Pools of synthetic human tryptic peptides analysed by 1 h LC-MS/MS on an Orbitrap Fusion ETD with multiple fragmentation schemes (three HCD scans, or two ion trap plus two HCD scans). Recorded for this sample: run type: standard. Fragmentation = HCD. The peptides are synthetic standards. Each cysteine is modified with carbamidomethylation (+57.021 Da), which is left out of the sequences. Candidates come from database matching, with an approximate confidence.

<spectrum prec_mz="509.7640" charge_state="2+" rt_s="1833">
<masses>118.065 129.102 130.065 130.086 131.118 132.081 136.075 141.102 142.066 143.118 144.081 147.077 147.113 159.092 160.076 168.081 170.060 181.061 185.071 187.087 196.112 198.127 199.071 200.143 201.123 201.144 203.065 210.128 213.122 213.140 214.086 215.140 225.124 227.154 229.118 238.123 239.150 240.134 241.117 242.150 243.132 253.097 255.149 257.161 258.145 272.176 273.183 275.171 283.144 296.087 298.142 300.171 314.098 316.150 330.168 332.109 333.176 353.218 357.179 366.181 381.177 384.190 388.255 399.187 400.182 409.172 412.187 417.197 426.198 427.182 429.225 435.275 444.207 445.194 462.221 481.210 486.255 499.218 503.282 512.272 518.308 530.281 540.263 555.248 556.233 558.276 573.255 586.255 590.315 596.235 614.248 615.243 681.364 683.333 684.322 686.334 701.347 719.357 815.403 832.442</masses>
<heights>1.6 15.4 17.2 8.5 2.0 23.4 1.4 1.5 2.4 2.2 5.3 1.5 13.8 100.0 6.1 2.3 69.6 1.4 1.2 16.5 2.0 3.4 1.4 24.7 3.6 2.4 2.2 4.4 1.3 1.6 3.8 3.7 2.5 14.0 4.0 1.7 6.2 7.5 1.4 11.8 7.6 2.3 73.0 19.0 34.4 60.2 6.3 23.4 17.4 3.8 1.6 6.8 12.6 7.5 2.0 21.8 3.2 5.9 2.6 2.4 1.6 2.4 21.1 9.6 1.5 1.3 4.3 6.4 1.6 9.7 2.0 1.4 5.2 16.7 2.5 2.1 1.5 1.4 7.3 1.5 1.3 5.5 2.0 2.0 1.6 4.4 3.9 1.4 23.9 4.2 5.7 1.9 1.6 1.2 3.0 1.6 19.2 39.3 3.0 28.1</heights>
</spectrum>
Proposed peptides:
* WLESDLQK | 99%
Modifications: none
Precursor mass error: +0.3 ppm
Backbone bonds with an ion: 7 of 7
Measured neutral mass: 1017.513 Da
Order not fixed by the main ion series: none
Fragment assignments:
mz,ion
159.092,imm(W)
272.176,a2
719.357,y6
258.145,y2-NH3
832.442,y7
590.315,y5
275.171,y2
332.109,internal-ESD
388.255,y3
701.347,y6-H2O
257.161,y2-H2O
445.194,internal-LESD
129.102,y1-H2O
147.113,y1
314.098,internal-ESD-H2O
242.150,internal-LQ
130.086,y1-NH3
243.132,internal-LE
316.150,internal-SDL
503.282,y4
300.171,b2
444.207,internal-SDLQ
229.118,internal-DL
215.140,internal-LE-CO
201.123,internal-DL-CO
357.179,internal-DLQ
225.124,internal-LE-H2O
203.065,internal-SD
330.168,internal-LES
298.142,internal-SDL-H2O
486.255,y4-NH3